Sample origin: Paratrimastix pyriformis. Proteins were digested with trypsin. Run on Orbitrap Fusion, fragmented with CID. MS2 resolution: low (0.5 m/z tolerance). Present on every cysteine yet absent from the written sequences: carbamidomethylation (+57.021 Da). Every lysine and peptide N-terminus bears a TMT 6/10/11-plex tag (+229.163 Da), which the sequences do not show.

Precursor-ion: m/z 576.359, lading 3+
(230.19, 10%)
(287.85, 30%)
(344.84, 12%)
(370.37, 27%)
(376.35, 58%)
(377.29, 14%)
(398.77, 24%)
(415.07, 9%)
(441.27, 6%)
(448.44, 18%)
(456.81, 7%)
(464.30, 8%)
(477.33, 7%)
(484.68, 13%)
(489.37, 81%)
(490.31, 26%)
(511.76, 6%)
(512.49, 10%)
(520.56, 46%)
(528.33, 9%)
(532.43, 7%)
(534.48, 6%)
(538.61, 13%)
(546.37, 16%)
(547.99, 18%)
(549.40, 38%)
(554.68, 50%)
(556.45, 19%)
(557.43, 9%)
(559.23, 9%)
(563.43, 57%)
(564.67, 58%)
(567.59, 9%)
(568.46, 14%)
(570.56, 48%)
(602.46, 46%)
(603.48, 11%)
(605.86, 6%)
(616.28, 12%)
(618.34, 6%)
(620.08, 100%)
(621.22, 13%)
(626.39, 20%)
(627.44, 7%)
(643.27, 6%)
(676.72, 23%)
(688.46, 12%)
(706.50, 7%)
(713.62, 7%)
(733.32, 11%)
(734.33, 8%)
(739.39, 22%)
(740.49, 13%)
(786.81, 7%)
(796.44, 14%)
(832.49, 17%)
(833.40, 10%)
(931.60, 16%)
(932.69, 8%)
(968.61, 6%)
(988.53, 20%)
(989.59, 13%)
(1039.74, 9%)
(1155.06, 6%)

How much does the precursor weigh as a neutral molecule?
Neutral mass: 1726.055 Da; formula: (m/z − 1.00728) × 3.

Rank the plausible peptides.
AGFDLVVGHLIK (99%)

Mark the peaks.
y1 at 376.35; y2 at 489.37; y3 at 602.46; y4 at 739.39; y5 at 796.44; y5^2 at 398.77; y6^2 at 448.44; y8^2 at 554.68; b5 at 733.32; b6 at 832.49; b7 at 931.60; b8 at 988.53; b9^2 at 563.43; b10^2 at 620.08; a3 at 477.33; y4^2 or y8^3 at 370.37; b11^2 or y10-H2O^2 at 676.72; p-H2O^3 at 570.56; y1 M+1 at 377.29; y2 M+1 at 490.31; y3 M+1 at 603.48; y4 M+1 at 740.49; b6 M+1 at 833.40; b7 M+1 at 932.69; b8 M+1 at 989.59

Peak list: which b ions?
b5, b6, b7, b8, b9 and b10.

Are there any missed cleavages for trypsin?
Missed sites: 0.

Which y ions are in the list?
y1, y2, y3, y4, y5, y6 and y8.